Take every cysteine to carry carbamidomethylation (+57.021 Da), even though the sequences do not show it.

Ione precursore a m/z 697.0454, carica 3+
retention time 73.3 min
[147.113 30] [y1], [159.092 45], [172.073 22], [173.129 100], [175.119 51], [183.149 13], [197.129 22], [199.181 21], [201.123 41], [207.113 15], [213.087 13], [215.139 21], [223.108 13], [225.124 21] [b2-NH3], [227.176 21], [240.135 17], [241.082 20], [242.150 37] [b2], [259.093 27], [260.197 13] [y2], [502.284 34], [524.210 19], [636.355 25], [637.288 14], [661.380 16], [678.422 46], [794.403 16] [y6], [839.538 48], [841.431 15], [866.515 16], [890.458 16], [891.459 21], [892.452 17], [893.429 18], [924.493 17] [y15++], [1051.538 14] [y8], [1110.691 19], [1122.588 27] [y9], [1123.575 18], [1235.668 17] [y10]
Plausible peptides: {"LQEELQLLAEKYQDQLK": "90%"}
Mass error: +2.0 ppm
Protein match: Uncharacterized protein (DPMN_117596, A0A9D4GIM9)
Residues: 38-54
Species: Dreissena polymorpha
Observed mass: 2088.114 Da
Residues whose order the peaks leave open: L1-Q2, E3-L7, E10-K11, Y12-Q15

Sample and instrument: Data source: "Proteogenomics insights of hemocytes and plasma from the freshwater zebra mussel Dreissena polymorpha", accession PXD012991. Sample: Dreissena polymorpha. The protease here was trypsin. The measurements were made on Q Exactive.